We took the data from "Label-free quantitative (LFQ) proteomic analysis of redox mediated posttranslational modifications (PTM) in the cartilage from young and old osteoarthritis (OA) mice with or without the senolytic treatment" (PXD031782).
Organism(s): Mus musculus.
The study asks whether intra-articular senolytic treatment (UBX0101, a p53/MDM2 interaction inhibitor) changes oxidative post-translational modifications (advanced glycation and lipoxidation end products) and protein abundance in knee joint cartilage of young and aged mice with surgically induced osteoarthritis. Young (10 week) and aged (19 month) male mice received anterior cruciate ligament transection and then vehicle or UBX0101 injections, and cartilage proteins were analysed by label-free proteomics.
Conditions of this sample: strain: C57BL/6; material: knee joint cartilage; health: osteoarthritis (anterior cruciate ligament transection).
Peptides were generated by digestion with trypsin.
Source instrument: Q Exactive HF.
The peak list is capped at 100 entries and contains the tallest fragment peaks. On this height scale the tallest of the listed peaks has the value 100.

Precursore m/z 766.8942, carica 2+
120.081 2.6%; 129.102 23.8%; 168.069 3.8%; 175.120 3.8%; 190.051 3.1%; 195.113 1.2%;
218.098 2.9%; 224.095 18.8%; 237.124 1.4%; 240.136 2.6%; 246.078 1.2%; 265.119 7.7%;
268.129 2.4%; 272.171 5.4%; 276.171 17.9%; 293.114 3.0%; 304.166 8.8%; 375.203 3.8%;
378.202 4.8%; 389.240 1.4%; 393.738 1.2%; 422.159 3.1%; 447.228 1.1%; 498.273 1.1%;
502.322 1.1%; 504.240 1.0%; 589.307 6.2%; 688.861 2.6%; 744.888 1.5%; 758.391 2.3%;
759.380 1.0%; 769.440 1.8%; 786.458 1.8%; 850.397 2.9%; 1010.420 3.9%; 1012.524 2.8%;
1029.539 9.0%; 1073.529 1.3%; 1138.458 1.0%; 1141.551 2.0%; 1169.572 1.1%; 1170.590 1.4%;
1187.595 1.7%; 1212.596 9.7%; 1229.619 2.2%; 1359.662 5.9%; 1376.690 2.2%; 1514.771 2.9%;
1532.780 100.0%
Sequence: (cam)-VFAENETGLSRPR
Reliability: 85%
Mods: carbamidomethylation on the N-terminus
Monoisotopic mass: 1531.7743 Da
Cleavages seen: 7 of 12
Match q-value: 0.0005
Protein: Titin (Ttn, A2ASS6)
Position in protein: 32294-32306
Organism: Mus musculus
Ions assigned:
120.081	immonium F
129.102	a1
175.120	y1
272.171	y2
276.171	a2
304.166	b2
375.203	b3
393.738	y7++
498.273	y4-NH3
504.240	b4
688.861	y12++
758.391	precursor-NH3++
769.440	y7-NH3
786.458	y7
1012.524	y9-NH3
1029.539	y9
1141.551	y10-NH3
1212.596	y11-NH3
1229.619	y11
1359.662	y12-NH3
1376.690	y12
1532.780	precursor